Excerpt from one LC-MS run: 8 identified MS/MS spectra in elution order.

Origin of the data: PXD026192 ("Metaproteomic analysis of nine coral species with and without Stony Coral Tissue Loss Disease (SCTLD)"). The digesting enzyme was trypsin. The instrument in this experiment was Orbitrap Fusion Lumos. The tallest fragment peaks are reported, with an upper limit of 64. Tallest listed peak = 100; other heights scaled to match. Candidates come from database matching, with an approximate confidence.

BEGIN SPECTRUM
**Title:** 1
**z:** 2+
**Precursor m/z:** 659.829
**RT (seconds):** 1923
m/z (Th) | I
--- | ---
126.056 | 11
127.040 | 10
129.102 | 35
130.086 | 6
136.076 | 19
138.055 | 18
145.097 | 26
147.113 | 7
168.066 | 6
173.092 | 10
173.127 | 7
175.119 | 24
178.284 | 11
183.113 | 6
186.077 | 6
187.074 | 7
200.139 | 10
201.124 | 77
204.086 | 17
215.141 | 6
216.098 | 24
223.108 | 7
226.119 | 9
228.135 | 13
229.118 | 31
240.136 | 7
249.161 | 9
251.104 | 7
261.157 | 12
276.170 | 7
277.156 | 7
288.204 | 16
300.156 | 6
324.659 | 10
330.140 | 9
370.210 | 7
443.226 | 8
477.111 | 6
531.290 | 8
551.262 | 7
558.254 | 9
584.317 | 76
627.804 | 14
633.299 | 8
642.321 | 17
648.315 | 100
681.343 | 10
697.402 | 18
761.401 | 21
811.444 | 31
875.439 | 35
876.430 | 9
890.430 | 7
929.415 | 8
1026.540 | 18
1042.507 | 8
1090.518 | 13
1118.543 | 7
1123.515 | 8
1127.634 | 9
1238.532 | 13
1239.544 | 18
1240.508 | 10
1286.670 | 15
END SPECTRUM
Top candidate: DISQNLPM[+15.9949]QTR, confident
Molecular formula: C53H91N17O20S | Calculated monoisotopic mass: 1317.6347 Da | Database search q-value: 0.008
Fragment annotation: 175.12 y1, 276.17 y2, 551.26 y4, 648.32 y5, 324.66 y5++, 761.40 y6, 875.44 y7, 1090.52 y9, 229.12 b2, 558.25 b5, 584.32 y5-CH4SO, 697.40 y6-CH4SO, 811.44 y7-CH4SO, 1026.54 y9-CH4SO, 201.12 a2, 330.14 int(SQN), 443.23 int(ISQN)

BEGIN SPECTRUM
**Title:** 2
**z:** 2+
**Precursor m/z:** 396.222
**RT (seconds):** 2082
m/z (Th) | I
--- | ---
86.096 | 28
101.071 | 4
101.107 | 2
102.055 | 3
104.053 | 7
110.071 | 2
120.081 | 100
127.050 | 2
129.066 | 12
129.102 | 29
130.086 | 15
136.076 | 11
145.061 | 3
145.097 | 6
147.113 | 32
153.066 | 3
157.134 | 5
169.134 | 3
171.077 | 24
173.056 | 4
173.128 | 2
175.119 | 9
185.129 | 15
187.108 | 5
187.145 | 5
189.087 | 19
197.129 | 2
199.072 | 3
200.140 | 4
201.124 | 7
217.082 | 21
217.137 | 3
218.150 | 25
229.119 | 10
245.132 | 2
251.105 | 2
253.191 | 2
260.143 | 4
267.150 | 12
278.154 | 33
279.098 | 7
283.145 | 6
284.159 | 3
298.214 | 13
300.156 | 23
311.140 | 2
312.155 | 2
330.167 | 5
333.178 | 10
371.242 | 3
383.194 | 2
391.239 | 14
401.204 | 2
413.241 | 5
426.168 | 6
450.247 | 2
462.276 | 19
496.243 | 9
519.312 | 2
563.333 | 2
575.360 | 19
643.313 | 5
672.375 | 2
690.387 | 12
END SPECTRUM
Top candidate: TDLALMK, confident
Molecular formula: C34H62N8O11S | Calculated monoisotopic mass: 790.4259 Da | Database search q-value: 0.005
Fragment annotation: 147.11 y1, 278.15 y2, 391.24 y3, 462.28 y4, 575.36 y5, 690.39 y6, 217.08 b2, 330.17 b3, 401.20 b4, 129.10 y1-H2O, 130.09 y1-NH3, 260.14 y2-H2O, 672.38 y6-H2O, 199.07 b2-H2O, 312.16 b3-H2O, 383.19 b4-H2O, 189.09 a2, 298.21 int(LAL), 300.16 int(DLA), 413.24 int(DLAL), 86.10 L/I immonium, 101.11 K immonium, 104.05 M immonium

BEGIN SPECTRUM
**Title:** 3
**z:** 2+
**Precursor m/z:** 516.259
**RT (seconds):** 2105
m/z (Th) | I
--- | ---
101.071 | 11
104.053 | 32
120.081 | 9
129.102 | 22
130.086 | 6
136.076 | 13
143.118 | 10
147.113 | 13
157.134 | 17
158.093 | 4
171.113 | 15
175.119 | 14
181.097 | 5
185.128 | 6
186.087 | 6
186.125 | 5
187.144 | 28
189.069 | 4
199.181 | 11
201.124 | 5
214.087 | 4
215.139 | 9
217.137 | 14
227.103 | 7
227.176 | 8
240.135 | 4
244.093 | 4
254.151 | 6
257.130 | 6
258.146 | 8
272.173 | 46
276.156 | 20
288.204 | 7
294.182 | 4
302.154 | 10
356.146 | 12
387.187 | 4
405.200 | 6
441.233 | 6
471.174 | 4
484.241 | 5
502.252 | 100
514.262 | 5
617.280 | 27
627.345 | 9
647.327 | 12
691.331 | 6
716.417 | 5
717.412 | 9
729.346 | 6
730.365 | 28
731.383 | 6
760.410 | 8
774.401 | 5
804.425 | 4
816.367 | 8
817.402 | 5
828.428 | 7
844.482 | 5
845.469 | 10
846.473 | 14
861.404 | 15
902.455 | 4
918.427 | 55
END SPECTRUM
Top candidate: LGMIDPEEK, confident
Molecular formula: C44H74N10O16S | Calculated monoisotopic mass: 1030.5005 Da | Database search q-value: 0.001
Fragment annotation: 147.11 y1, 276.16 y2, 405.20 y3, 502.25 y4, 617.28 y5, 730.37 y6, 861.40 y7, 918.43 y8, 171.11 b2, 302.15 b3, 129.10 y1-H2O, 130.09 y1-NH3, 258.15 y2-H2O, 387.19 y3-H2O, 484.24 y4-H2O, 143.12 a2, 189.07 int(GM), 227.10 int(PE), 356.15 int(PEE), 471.17 int(DPEE), 104.05 M immonium

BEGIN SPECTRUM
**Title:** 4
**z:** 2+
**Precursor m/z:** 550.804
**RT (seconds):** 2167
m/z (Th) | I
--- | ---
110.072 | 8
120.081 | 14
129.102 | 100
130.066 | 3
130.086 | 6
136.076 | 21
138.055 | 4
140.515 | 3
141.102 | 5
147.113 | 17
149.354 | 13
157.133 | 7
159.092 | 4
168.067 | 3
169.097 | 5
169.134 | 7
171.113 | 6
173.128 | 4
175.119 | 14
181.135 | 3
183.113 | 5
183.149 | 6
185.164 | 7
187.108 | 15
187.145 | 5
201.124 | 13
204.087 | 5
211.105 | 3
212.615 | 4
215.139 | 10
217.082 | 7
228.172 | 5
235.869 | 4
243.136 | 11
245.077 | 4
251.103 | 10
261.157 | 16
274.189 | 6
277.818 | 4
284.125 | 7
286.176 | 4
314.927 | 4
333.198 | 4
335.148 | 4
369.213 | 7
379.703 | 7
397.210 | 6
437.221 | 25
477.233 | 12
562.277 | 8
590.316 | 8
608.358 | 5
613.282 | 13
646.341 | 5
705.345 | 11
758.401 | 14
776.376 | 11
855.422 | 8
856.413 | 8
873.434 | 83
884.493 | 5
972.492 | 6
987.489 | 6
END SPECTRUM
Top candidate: KVPADITDNK, confident
Molecular formula: C47H81N13O17 | Calculated monoisotopic mass: 1099.5873 Da | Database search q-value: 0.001
Fragment annotation: 147.11 y1, 261.16 y2, 477.23 y4, 590.32 y5, 705.35 y6, 776.38 y7, 873.43 y8, 437.22 y8++, 228.17 b2, 129.10 y1-H2O, 130.09 y1-NH3, 855.42 y8-H2O, 856.41 y8-NH3, 284.13 int(PAD), 397.21 int(PADI), 613.28 int(PADITD)

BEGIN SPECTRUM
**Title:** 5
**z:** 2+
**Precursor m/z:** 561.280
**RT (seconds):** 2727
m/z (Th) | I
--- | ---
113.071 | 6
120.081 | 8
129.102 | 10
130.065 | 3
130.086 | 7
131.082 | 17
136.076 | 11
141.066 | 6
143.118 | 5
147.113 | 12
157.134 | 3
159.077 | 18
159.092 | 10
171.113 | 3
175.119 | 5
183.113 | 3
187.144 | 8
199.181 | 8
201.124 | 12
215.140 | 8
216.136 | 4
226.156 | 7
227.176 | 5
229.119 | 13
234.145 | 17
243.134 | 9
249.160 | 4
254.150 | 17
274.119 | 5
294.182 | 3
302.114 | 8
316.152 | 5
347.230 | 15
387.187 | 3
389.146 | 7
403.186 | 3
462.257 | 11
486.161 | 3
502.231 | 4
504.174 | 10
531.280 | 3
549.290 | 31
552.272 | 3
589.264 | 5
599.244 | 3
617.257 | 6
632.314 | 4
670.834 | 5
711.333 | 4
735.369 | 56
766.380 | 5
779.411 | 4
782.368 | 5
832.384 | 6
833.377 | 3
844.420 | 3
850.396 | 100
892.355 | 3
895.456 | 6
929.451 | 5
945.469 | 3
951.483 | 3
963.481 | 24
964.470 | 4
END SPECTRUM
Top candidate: GTIDWSDLSK, confident
Molecular formula: C49H76N12O18 | Calculated monoisotopic mass: 1120.5401 Da | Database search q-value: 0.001
Fragment annotation: 147.11 y1, 234.15 y2, 347.23 y3, 462.26 y4, 549.29 y5, 735.37 y6, 850.40 y7, 963.48 y8, 159.08 b2, 387.19 b4, 129.10 y1-H2O, 130.09 y1-NH3, 216.14 y2-H2O, 531.28 y5-H2O, 832.38 y7-H2O, 833.38 y7-NH3, 945.47 y8-H2O, 141.07 b2-H2O, 254.15 b3-H2O, 131.08 a2, 552.27 precursor-H2O++, 183.11 int(LS-H2O), 187.14 int(TI-CO), 201.12 int(LS), 215.14 int(TI), 229.12 int(ID), 274.12 int(WS), 302.11 int(DW), 316.15 int(SDL), 389.15 int(DWS), 403.19 int(SDLS), 502.23 int(IDWS), 504.17 int(DWSD), 159.09 W immonium

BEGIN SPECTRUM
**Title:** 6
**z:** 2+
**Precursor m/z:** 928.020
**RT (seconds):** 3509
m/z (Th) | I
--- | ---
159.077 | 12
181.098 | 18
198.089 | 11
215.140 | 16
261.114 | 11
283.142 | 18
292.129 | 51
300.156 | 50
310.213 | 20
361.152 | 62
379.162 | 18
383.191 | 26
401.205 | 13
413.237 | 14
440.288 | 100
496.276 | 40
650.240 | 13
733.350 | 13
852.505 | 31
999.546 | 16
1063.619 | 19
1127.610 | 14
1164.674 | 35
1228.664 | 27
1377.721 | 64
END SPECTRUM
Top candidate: DAILTITGAM[+15.9949]PTLTPPVK, fairly confident
Molecular formula: C83H143N19O26S | Calculated monoisotopic mass: 1854.0172 Da | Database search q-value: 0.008
Fragment annotation: 440.29 y4, 852.51 y8, 999.55 y9, 1127.61 y11, 1228.66 y12, 300.16 b3, 413.24 b4, 1063.62 y11-CH4SO, 496.28 b5-H2O, 159.08 a2, 215.14 int(LT)

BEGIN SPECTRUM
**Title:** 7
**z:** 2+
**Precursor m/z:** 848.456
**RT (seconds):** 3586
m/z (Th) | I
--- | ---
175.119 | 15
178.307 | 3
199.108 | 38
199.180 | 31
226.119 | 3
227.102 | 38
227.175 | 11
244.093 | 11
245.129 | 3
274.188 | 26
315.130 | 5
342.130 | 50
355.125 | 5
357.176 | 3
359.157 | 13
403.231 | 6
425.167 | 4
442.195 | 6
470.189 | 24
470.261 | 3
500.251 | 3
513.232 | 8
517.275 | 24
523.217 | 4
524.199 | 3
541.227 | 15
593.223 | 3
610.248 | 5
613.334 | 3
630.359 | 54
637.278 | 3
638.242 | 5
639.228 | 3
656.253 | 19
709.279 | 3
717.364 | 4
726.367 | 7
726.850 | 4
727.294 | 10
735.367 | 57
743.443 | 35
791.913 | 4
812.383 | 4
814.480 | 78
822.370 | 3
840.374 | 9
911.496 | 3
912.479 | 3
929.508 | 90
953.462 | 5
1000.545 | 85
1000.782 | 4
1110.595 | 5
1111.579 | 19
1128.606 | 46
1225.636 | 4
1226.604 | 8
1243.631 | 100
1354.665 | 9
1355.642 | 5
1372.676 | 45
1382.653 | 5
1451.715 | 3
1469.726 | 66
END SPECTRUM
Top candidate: LLPEDQANAILDEVR, confident
Molecular formula: C73H122N20O26 | Calculated monoisotopic mass: 1694.8839 Da | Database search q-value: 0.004
Fragment annotation: 175.12 y1, 274.19 y2, 403.23 y3, 929.51 y8, 1000.55 y9, 1128.61 y10, 1243.63 y11, 1372.68 y12, 1469.73 y13, 735.37 y13++, 791.91 y14++, 227.18 b2, 500.25 y4-H2O, 613.33 y5-H2O, 911.50 y8-H2O, 912.48 y8-NH3, 1110.60 y10-H2O, 1111.58 y10-NH3, 1226.60 y11-NH3, 1354.67 y12-H2O, 1355.64 y12-NH3, 1451.72 y13-H2O, 726.37 y13-H2O++, 726.85 y13-NH3++, 199.18 a2, 199.11 int(PE-CO), 227.10 int(PE), 244.09 int(DQ), 315.13 int(DQA), 342.13 int(PED), 470.19 int(PEDQ), 541.23 int(PEDQA)

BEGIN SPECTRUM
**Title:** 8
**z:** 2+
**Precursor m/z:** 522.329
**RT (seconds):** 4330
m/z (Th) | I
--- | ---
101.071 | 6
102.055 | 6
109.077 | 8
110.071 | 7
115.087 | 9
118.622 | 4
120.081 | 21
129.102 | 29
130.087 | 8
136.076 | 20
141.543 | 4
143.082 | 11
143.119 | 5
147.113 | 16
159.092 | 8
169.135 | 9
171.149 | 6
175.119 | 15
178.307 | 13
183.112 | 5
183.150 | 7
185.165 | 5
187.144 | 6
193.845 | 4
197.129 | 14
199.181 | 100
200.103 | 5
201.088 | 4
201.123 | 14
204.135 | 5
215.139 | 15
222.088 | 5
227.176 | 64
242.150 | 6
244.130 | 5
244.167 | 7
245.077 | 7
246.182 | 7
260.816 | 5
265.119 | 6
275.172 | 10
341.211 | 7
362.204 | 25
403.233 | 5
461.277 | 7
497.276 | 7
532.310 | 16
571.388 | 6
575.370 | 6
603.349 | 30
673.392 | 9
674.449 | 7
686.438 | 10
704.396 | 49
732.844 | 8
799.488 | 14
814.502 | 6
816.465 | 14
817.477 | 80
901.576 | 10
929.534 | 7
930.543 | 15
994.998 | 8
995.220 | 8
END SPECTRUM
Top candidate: LLITAAVSAGK, confident
Molecular formula: C47H86N12O14 | Calculated monoisotopic mass: 1042.6386 Da | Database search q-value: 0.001
Fragment annotation: 147.11 y1, 204.14 y2, 275.17 y3, 362.20 y4, 461.28 y5, 532.31 y6, 603.35 y7, 704.40 y8, 817.48 y9, 227.18 b2, 129.10 y1-H2O, 130.09 y1-NH3, 199.18 a2, 115.09 int(AA-CO), 143.08 int(AA), 187.14 int(IT-CO), 197.13 int(IT-H2O), 215.14 int(IT), 242.15 int(AAV), 244.13 int(TAA)